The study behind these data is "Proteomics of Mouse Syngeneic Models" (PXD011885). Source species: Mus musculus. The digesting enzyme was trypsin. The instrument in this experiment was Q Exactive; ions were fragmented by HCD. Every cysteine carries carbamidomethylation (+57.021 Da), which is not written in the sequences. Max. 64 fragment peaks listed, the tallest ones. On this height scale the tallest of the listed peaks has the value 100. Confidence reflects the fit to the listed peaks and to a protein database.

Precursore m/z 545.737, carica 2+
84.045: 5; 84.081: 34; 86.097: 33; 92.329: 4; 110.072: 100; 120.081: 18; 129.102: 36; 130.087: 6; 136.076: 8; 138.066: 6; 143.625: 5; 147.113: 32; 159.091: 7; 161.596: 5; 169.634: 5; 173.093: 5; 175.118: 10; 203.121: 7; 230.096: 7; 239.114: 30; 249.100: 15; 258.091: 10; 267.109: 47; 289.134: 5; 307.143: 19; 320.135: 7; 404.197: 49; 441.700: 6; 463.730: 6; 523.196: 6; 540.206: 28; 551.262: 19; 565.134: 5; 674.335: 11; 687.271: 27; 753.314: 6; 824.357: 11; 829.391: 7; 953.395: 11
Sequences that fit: {"HEASDFPCK": "very high"}
Modified residues: only the fixed ones; Calculated monoisotopic mass: 1089.4549 Da; Share of listed intensity explained: 79%; Species: Mus musculus; Neutral mass: 1089.459 Da; Order not fixed by the main ion series: S4-D5
Annotated peaks:
84.045 → Imm-E-H2O
84.081 → Imm-K-NH3
110.072 → Imm-H
120.081 → Imm-F
129.102 → y1-H2O
130.087 → y1-NH3
147.113 → y1
230.096 → internal PC-CO
239.114 → a2
249.100 → b2-H2O
258.091 → internal PC
267.109 → b2
289.134 → y2-H2O
307.143 → y2
320.135 → b3-H2O
404.197 → y3
540.206 → b5
551.262 → y4
687.271 → b6
753.314 → y6
824.357 → y7
953.395 → y8